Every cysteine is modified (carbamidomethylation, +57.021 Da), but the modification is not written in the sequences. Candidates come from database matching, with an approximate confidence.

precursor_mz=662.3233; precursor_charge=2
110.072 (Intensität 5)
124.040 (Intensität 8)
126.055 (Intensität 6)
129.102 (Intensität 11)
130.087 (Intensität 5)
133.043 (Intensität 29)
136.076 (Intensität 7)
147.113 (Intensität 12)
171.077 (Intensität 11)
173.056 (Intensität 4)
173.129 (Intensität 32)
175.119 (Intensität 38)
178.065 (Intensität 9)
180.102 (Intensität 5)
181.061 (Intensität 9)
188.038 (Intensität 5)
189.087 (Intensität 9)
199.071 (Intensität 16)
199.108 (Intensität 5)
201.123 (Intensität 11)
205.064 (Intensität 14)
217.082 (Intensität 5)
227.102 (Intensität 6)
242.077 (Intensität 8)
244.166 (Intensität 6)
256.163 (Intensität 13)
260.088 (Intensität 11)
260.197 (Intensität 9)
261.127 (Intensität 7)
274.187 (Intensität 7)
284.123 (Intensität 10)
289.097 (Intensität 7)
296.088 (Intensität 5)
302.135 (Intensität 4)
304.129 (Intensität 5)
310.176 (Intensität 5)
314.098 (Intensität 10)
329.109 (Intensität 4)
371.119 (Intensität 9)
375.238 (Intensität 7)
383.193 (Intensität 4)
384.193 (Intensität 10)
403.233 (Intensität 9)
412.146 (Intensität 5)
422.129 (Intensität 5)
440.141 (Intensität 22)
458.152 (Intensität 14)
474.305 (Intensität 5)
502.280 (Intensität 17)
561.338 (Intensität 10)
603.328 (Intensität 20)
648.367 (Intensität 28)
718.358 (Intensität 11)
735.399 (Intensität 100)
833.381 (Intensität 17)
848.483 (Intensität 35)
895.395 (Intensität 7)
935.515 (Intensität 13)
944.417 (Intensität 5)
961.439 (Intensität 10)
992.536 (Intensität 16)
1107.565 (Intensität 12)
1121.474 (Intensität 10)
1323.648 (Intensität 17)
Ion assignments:
m/z 173.056: int DG
m/z 173.129: int SI-CO
m/z 175.119: y1+
m/z 189.087: a2+
m/z 199.071: b2-H2O+
m/z 201.123: int SI
m/z 217.082: b2+
m/z 242.077: int SDG-H2O
m/z 260.088: int SDG
m/z 274.187: y2+
m/z 314.098: b3-H2O+
m/z 371.119: b4-H2O+
m/z 458.152: b5-H2O+
m/z 474.305: y4+
m/z 561.338: y5+
m/z 648.367: y6+
m/z 735.399: y7+
m/z 848.483: y8+
m/z 935.515: y9+
m/z 992.536: y10+
m/z 1107.565: y11+
Proposed peptide: ESDGSISSSSLVR - 99%
Monoisotopic mass: 1322.6314 Da
Error: +0.5 ppm
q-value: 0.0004
Organism: Spodoptera frugiperda
Precursor neutral mass: 1322.632 Da

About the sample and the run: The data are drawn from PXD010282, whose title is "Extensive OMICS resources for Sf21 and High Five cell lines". Species in the dataset: Spodoptera frugiperda and Trichoplusia ni. Sample details: strain: Sf21; material: cells; extract: tryptic peptides, high pH reversed-phase prefractionated; method: MaxQuant Andromeda peak list, HCD FTMS. Enzymatic digestion was performed using trypsin. Charge deconvolution was applied to those fragments whose charge was readable.